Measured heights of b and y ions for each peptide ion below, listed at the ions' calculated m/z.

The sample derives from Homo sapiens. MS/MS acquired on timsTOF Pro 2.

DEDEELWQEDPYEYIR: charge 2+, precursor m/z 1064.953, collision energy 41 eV
245.077(1489) "b2"
288.203(1489) "y2"
451.266(6171) "y3"
489.146(780) "b4"
580.309(2907) "y4"
618.189(3618) "b5"
731.273(9999) "b6"
840.425(4821) "y6"
917.352(6030) "b7"
955.452(2127) "y7"
1045.411(2695) "b8"
1084.495(5248) "y8"
1174.453(3830) "b9"
1212.553(5034) "y9"
1289.480(2624) "b10"
1398.632(2837) "y10"
1511.717(1844) "y11"
1549.597(3403) "b12"

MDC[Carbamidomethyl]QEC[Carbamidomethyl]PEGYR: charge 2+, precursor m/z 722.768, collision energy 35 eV
338.182(2780) "y2"
395.204(3071) "y3"
407.105(5561) "b3"
524.246(1909) "y4"
535.164(2739) "b4"
621.299(9999) "y5"
664.207(3195) "b5"
781.330(4150) "y6"
824.237(871) "b6"
910.372(7470) "y7"
1038.431(871) "y8"
1198.462(415) "y9"
1313.489(1909) "y10"

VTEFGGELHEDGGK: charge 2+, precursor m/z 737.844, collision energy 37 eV
330.166(7553) "b3"
477.234(7997) "b4"
505.225(3000) "y5"
534.256(2666) "b5"
642.284(9223) "y6"
720.320(1000) "b7"
755.368(3332) "y7"
941.432(5776) "y9"
970.463(5668) "b9"
998.454(7890) "y10"
1145.522(9999) "y11"
1274.565(8886) "y12"
1375.612(4111) "y13"

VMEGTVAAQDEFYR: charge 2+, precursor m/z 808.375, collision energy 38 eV
231.116(5532) "b2"
338.182(3635) "y2"
360.159(3083) "b3"
417.180(2292) "b4"
485.251(4267) "y3"
518.228(4506) "b5"
614.293(3715) "y4"
617.296(1858) "b6"
688.333(1937) "b7"
729.320(9999) "y5"
759.371(1858) "b8"
857.379(7665) "y6"
887.429(2134) "b9"
928.416(4506) "y7"
999.453(7231) "y8"
1002.456(3518) "b10"
1098.521(1739) "y9"
1199.569(3200) "y10"
1256.591(2174) "y11"
1278.567(3044) "b12"
1385.633(909) "y12"

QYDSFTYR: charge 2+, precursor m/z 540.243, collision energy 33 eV
338.182(2680) "y2"
439.230(6796) "y3"
586.298(6664) "y4"
641.257(4836) "b5"
673.330(9999) "y5"
788.357(6078) "y6"
951.421(3005) "y7"

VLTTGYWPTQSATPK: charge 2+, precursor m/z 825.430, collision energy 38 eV
213.160(9999) "b2"
415.255(5234) "b4"
416.250(5703) "y4"
472.277(4484) "b5"
631.341(4953) "y6"
635.340(841) "b6"
821.419(5327) "b7"
829.441(6166) "y8"
1015.521(5981) "y9"
1019.520(3271) "b9"
1178.584(4580) "y10"
1235.605(1028) "y11"
1336.653(4953) "y12"
1437.701(2149) "y13"
1550.785(841) "y14"